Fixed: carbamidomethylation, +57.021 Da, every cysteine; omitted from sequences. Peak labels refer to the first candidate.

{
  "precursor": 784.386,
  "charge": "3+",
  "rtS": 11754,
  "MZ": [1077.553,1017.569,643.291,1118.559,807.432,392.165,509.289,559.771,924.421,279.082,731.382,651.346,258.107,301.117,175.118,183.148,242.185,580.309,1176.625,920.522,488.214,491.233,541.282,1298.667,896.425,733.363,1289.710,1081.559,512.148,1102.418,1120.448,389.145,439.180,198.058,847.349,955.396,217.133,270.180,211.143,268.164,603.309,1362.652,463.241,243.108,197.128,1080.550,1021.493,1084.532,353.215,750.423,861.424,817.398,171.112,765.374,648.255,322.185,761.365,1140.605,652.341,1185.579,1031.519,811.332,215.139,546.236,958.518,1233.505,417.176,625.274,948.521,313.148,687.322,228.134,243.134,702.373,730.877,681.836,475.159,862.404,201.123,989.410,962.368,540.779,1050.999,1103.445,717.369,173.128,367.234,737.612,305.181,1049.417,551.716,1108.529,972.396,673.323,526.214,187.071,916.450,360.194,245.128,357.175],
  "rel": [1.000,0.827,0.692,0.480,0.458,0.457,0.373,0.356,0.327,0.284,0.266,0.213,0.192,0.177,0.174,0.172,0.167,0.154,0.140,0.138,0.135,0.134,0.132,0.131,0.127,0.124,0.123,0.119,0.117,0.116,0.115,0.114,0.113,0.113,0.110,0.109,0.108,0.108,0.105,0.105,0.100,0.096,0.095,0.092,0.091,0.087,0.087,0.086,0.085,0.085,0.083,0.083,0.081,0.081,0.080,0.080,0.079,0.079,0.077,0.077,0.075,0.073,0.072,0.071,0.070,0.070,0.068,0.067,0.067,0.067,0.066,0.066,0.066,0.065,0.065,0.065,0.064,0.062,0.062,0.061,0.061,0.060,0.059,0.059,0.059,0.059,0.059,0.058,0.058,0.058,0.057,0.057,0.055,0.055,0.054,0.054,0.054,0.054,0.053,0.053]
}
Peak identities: 305.181 [y3 +SAK] | 580.309 [y6 +GFA] | 651.346 [y7 +A] | 750.423 [y8 +V] | 807.432 [y9 +G] | 920.522 [y10 +L] | 1017.569 [y11 +P] | 509.289 [y11++] | 187.071 [b2 +AD] | 258.107 [b3 +A] | 389.145 [b4 +M] | 488.214 [b5 +V] | 648.255 [b6 +C] | 962.368 [b10] | 1049.417 [b11 +S] | 1120.448 [b12 +A] | 1233.505 [b13 +I] | 201.123 [y2-NH3] | 1102.418 [b12-H2O] | 228.134 [internal GVA] | 268.164 [internal PLG] | 270.180 [internal LGV] | 367.234 [internal PLGV] | 417.176 [internal DAMV]
Best hit: ADAMVCGGAESAITPLGVAGFASAK
P(correct): 99%
Mods: only the fixed ones | Calculated monoisotopic mass: 2350.1297 Da | Cleavages seen: 16 of 24 | Order not shown by the fragments: A1-D2, G7-E10, G20-A22, S23-K25

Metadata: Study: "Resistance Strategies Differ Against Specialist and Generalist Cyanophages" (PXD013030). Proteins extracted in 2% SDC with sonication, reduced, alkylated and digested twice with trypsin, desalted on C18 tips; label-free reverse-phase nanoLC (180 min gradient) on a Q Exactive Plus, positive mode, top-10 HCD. Sample conditions: organism: Synechococcus; treatment: cyanophage infection. For digestion, trypsin was used. Fragmentation: HCD.